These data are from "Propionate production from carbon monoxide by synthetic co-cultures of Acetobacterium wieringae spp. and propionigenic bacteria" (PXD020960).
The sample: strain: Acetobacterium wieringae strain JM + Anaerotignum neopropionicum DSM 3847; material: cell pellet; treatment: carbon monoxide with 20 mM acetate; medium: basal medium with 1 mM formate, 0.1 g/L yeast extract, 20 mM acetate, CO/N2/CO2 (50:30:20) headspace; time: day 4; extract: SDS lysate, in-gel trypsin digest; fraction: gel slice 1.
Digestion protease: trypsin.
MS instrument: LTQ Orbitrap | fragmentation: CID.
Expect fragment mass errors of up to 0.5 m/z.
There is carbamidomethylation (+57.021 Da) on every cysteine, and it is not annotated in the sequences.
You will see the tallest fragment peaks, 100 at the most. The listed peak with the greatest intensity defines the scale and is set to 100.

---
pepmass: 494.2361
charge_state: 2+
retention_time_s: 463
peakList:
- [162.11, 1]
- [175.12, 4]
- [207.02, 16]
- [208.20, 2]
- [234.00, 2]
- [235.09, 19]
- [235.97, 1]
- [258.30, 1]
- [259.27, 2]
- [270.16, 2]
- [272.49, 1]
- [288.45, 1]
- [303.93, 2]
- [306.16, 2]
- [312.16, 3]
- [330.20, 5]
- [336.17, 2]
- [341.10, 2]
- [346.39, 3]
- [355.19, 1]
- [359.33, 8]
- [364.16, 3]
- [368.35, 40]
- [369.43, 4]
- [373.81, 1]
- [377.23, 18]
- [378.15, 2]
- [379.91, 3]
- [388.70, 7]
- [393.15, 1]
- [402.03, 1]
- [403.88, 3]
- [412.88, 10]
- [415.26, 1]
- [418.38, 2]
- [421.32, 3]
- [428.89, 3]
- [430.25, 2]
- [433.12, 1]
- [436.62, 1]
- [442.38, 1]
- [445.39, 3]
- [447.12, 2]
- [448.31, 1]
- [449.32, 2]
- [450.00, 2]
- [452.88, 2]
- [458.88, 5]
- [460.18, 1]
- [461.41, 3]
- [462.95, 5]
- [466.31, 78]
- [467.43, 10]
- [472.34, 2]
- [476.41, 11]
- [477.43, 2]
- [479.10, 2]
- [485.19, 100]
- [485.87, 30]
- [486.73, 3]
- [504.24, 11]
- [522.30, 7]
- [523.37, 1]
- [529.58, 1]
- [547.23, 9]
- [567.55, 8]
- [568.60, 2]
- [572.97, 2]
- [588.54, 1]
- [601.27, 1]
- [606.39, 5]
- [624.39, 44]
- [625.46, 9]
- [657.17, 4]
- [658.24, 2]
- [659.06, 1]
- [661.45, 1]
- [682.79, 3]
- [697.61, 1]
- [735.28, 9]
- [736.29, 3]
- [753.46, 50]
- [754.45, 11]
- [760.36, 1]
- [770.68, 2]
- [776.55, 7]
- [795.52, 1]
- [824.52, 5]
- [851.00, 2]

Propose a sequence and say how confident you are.
YAEGTPGHR (0.99)

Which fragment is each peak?
175.12 [y1], 312.16 [y2], 466.31 [y4], 567.55 [y5], 624.39 [y6], 753.46 [y7], 377.23 [y7^2+], 824.52 [y8], 412.88 [y8^2+], 235.09 [b2], 364.16 [b3], 421.32 [b4], 522.30 [b5], 449.32 [y4-NH3], 606.39 [y6-H2O], 368.35 [y7-H2O^2+], 504.24 [b5-H2O], 336.17 [a3], 485.19 [precursor-H2O^2+], 467.43 [y4 M+1], 523.37 [b5 M+1], 568.60 [y5 M+1], 625.46 [y6 M+1], 754.45 [y7 M+1]

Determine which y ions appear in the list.
y1, y2, y4, y5, y6, y7 and y8.

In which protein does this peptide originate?
Serine hydroxymethyltransferase (glyA, A0A5D0WWH9, Acetobacterium wieringae), residues 53 to 61.

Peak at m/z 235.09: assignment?
m/z 235.09 is b2: the first 2 residues (YA), charge 1+.